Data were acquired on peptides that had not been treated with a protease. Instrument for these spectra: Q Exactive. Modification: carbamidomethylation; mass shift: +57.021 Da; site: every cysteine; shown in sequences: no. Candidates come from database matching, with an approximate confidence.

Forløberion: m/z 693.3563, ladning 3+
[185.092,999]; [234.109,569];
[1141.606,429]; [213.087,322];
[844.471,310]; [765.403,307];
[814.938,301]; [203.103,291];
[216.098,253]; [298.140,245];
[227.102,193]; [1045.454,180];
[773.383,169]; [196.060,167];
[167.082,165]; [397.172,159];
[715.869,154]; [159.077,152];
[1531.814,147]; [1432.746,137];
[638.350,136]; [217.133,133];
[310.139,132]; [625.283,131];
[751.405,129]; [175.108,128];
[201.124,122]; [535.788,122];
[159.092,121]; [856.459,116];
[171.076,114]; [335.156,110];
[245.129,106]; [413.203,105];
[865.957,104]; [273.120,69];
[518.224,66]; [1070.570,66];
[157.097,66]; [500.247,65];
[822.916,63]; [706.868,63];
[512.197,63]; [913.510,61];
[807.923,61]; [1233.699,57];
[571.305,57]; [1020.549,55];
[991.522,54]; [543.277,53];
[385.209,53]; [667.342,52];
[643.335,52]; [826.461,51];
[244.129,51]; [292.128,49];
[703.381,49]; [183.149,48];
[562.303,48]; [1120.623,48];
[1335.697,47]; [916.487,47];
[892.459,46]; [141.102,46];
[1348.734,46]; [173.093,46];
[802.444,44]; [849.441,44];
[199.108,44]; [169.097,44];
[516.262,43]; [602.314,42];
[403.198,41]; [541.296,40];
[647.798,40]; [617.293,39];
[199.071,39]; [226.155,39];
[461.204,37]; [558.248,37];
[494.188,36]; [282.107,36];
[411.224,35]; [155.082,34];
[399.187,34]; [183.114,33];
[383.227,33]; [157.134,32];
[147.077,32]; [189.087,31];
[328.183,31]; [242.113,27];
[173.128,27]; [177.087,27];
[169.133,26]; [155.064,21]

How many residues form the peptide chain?
Peptide length = 19 residues.

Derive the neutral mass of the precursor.
The calculation (m/z − 1.00728) × 3 returns 2077.047 Da.

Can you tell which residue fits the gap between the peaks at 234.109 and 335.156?
Gap 101.047: threonine (T), residue mass 101.048.

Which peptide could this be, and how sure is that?
DPPSDLKFKGPFTDVVTTN
Estimated confidence: 99%
Other contenders: nothing close

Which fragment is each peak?
a2 185.092; y2 234.109; b2 213.087; y2-H2O 216.098; b14++ 773.383; b4 397.172; b13++ 715.869; PPSDLK internal 638.350; b3 310.139; b6 625.283; y3 335.156; PSDL internal 413.203; b15++ 822.916; b13-H2O++ 706.868; b5 512.197; b3-H2O 292.128; y5-NH3 516.262; GPFT internal 403.198; PSDLK internal 541.296; PFTD internal 461.204; b5-H2O 494.188